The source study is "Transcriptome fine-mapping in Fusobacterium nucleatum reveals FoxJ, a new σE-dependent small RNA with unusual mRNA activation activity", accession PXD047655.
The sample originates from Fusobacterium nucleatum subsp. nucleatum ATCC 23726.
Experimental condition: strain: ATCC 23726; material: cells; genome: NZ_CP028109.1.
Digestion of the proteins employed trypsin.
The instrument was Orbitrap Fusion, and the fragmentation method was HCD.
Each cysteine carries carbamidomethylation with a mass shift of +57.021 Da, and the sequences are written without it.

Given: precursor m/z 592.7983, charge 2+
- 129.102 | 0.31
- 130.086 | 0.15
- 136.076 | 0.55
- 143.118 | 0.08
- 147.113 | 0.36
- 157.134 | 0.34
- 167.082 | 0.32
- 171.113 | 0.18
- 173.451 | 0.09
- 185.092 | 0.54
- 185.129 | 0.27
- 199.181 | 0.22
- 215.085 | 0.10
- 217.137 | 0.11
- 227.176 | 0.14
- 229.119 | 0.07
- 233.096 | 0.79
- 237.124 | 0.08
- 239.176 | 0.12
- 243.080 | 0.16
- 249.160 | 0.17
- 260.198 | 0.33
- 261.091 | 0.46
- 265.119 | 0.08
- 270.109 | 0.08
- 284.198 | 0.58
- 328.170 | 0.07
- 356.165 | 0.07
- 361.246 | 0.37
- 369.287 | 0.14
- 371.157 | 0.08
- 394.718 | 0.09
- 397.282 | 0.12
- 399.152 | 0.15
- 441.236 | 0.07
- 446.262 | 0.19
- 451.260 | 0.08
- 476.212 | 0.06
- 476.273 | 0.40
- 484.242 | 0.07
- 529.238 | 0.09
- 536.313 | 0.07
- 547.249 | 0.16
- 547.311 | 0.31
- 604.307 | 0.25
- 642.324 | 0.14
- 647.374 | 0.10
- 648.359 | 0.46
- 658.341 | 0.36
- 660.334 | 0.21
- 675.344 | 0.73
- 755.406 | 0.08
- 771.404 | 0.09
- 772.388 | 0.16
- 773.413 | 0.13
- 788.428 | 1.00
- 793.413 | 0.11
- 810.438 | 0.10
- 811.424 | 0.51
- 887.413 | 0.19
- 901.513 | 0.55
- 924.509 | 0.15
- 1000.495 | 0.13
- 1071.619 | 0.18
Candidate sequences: {"EMIYTAN(+0.98)TIK": "99%"}
Modifications: deamidation on N7
Calculated mass: 1183.5795 Da
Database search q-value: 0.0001
Protein: Enoyl-CoA hydratase/isomerase family protein (crt, D5RAC1)
Neutral mass: 1183.582 Da
Residues whose order the peaks leave open: E1-M2
Matched peaks: y(1)-H2O at 129.102, y(1)-NH3 at 130.086, imm(Y) at 136.076, y(1) at 147.113, a(2) at 233.096, b(2)-H2O at 243.080, y(2) at 260.198, b(2) at 261.091, b(3)-H2O at 356.165, y(3) at 361.246, y(4) at 476.273, y(5) at 547.311, y(6) at 648.359, y(7)-H2O at 793.413, y(7) at 811.424, y(8) at 924.509